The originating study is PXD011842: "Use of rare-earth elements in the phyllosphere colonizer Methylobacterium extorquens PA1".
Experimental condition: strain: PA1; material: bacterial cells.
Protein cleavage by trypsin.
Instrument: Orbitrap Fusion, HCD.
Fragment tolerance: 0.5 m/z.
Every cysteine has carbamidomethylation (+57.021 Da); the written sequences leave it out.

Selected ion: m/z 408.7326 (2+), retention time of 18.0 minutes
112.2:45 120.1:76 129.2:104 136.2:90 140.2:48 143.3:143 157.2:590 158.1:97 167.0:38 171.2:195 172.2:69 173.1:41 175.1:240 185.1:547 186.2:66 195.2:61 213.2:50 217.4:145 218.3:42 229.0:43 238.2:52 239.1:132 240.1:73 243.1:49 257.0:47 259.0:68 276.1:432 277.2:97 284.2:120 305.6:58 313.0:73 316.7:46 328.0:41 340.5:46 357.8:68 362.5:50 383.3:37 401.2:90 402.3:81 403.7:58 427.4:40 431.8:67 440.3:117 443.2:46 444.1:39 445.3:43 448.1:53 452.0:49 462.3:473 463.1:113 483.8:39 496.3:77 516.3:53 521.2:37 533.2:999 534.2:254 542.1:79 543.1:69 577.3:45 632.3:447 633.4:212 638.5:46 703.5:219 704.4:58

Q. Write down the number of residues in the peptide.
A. Number of residues: 8.

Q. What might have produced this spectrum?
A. LAVAGETR
Probability: 99%

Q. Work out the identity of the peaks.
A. 175.1 [y(1)] | 276.1 [y(2)] | 462.3 [y(4)] | 533.2 [y(5)] | 632.3 [y(6)] | 185.1 [b(2)] | 284.2 [b(3)] | 445.3 [y(4)-NH3] | 167.0 [b(2)-H2O] | 157.2 [a(2)] | 463.1 [y(4) M+1] | 534.2 [y(5) M+1] | 633.4 [y(6) M+1]

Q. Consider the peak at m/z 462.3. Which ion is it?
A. The ion at m/z 462.3 is y(4), corresponding to the last 4 residues (GETR), charge 1+.

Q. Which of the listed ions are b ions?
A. b2 and b3.

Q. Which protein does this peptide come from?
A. Putative ATP-independent RNA helicase, DEAD/DEAH-box family protein (TK0001_0872, A0A2N9AJF3), residues 205 to 212; it is shared, with other genes numbering 1.